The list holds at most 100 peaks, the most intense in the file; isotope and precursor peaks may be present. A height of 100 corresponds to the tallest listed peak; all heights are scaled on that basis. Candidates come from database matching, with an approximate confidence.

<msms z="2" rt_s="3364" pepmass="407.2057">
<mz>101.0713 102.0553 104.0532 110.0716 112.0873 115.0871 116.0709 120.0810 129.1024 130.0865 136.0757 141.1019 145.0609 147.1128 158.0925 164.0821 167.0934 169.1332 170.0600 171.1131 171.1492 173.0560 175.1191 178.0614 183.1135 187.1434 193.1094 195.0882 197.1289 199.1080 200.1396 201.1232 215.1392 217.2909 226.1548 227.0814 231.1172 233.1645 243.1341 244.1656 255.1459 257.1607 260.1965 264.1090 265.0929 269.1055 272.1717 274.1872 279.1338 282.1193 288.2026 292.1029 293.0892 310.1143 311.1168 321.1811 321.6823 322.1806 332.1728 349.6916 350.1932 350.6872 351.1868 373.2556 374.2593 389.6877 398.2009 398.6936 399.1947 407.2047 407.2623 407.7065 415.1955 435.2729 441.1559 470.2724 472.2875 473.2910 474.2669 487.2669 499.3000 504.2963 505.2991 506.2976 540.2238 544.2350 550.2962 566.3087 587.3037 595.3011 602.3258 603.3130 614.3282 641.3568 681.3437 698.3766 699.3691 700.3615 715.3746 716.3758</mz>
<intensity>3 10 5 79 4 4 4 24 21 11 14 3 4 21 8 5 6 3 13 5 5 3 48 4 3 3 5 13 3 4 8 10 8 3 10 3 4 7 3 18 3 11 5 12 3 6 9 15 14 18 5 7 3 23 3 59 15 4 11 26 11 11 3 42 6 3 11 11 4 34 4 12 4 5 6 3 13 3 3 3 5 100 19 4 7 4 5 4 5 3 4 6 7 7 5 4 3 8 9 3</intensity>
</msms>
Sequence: DGHMVVR [99%]
Modifications: none
Share of listed intensity explained: 61%
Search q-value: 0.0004
Protein: Neural cell adhesion molecule 1 (NCAM1, P13591)
Position in protein: 366-372
Measured neutral mass: 812.397 Da
Residues the ladder does not order: none
Labelled peaks:
175.12 → y1+
274.19 → y2+
373.26 → y3+
504.30 → y4+
641.36 → y5+
321.18 → y5++
698.38 → y6+
349.69 → y6++
173.06 → b2+
310.11 → b3+
441.16 → b4+
540.22 → b5+
158.09 → y1-NH3+
257.16 → y2-NH3+
487.27 → y4-NH3+
681.34 → y6-NH3+
292.10 → b3-H2O+
145.06 → a2+
282.12 → a3+
398.20 → precursor-H2O++
398.69 → precursor-NH3++
407.20 → precursor++
167.09 → int GH-CO
195.09 → int GH
231.12 → int MV
269.11 → int HM
104.05 → Imm-M
110.07 → Imm-H
112.09 → Imm-R-NH3
311.12 → b3+ iso1
321.68 → y5++ iso1
322.18 → y5++ iso2
350.19 → y6++ iso1
374.26 → y3+ iso1
399.19 → precursor-NH3++ iso1
407.71 → precursor++ iso1
505.30 → y4+ iso1
506.30 → y4+ iso2

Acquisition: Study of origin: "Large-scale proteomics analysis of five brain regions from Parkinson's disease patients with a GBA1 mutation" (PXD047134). The biological material was derived from Homo sapiens. The sample: material: brain tissue; clinical group: idiopathic Parkinson's disease. Protease: trypsin. Instrument: Q Exactive HF, HCD.